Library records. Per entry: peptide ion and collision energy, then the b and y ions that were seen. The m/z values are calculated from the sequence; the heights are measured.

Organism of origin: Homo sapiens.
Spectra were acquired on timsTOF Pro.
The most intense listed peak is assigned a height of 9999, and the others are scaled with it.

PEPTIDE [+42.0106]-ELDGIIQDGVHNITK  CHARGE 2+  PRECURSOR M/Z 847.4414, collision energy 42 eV
* (248.16) 4375 y2
* (285.14) 4318 b2
* (361.24) 5000 y3
* (400.17) 4318 b3
* (457.19) 9999 b4
* (475.29) 2614 y4
* (570.28) 3750 b5
* (612.35) 3864 y5
* (683.36) 3579 b6
* (711.41) 2842 y6
* (768.44) 4318 y7
* (883.46) 7841 y8
* (926.45) 625 b8
* (1011.52) 4658 y9
* (1124.61) 2159 y10
* (1219.60) 3181 b11
* (1237.69) 1363 y11
* (1294.71) 1875 y12
* (1409.74) 3181 y13
* (1446.72) 2500 b13
* (1547.77) 1421 b14

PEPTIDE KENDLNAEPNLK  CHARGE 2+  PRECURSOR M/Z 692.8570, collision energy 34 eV
* (260.20) 3215 y2
* (372.19) 1857 b3
* (374.24) 4570 y3
* (471.29) 9999 y4
* (487.21) 3286 b4
* (600.30) 2500 b5
* (600.34) 3286 y5
* (671.37) 1857 y6
* (714.34) 2856 b6
* (785.38) 2071 b7
* (785.42) 4357 y7
* (898.50) 1428 y8
* (914.42) 3071 b8
* (1127.57) 1000 y10
* (1256.61) 714 y11

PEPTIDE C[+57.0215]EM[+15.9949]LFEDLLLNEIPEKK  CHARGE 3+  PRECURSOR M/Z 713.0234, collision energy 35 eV
* (275.21) 3647 y2
* (290.08) 3481 b2
* (404.25) 1271 y3
* (437.12) 2873 b3
* (485.78) 4089 y8++
* (501.30) 9999 y4
* (542.32) 2375 y9++
* (550.20) 1215 b4
* (598.87) 2983 y10++
* (614.39) 1878 y5
* (656.38) 2817 y11++
* (697.27) 1658 b5
* (743.43) 2375 y6
* (794.44) 2927 y13++
* (826.31) 4089 b6
* (857.47) 4475 y7
* (924.49) 1603 y15++
* (941.34) 6244 b7
* (970.56) 3647 y8
* (1054.42) 1326 b8
* (1083.64) 1380 y9
* (1167.51) 2320 b9

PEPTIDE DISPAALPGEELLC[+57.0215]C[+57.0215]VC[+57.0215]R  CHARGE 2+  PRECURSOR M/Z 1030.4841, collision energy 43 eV
* (316.15) 612 b3
* (335.15) 1406 y2
* (413.20) 1682 b4
* (434.22) 1376 y3
* (484.24) 1193 b5
* (555.28) 5961 b6
* (594.25) 1376 y4
* (668.36) 9999 b7
* (754.28) 1223 y5
* (765.41) 1162 b8
* (867.36) 1406 y6
* (951.48) 856 b10
* (980.45) 1070 y7
* (1080.52) 306 b11
* (1193.60) 765 b12
* (1238.53) 826 y9
* (1295.55) 1131 y10
* (1306.69) 765 b13
* (1392.61) 2171 y11
* (1466.72) 734 b14
* (1505.69) 1499 y12

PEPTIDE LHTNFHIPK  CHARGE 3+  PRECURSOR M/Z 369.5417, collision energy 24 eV
* (244.17) 7612 y2
* (251.15) 9999 b2
* (352.20) 4477 b3
* (357.25) 4030 y3
* (375.69) 8656 b6++
* (494.31) 7162 y4
* (497.27) 3879 y8++
* (613.31) 6718 b5
* (750.37) 9848 b6

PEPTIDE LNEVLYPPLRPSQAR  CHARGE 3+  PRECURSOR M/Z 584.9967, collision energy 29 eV
* (228.13) 6049 b2
* (357.18) 4841 b3
* (456.25) 6113 b4
* (462.77) 4777 y8++
* (511.30) 8788 y9++
* (558.30) 3567 y5
* (569.33) 2676 b5
* (592.83) 7260 y10++
* (649.37) 9428 y11++
* (698.91) 7006 y12++
* (732.39) 2357 b6
* (754.42) 4077 b13++
* (763.43) 9999 y13++
* (820.45) 4777 y14++
* (924.54) 2612 y8
* (1184.65) 2993 y10

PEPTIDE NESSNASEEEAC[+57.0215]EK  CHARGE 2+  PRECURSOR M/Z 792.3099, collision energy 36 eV
* (436.19) 9179 y3
* (507.22) 9999 y4
* (532.20) 4108 b5
* (603.24) 7123 b6
* (765.31) 8769 y6
* (981.38) 8217 y8
* (1052.42) 7807 y9
* (1166.46) 7260 y10

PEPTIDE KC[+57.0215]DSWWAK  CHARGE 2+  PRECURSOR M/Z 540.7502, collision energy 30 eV
* (218.15) 4694 y2
* (289.13) 9999 b2
* (404.16) 2174 b3
* (404.23) 4694 y3
* (590.31) 4433 y4
* (677.27) 7480 b5
* (677.34) 7128 y5
* (792.37) 7826 y6
* (863.35) 3999 b6
* (934.39) 3913 b7
* (952.40) 9999 y7

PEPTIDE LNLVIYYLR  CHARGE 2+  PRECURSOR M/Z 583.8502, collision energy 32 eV
* (228.13) 7270 b2
* (341.22) 7499 b3
* (440.29) 6703 b4
* (451.27) 7953 y3
* (614.33) 9999 y4
* (716.43) 2500 b6
* (727.41) 9770 y5
* (826.48) 2614 y6
* (939.57) 1136 y7
* (1053.61) 8520 y8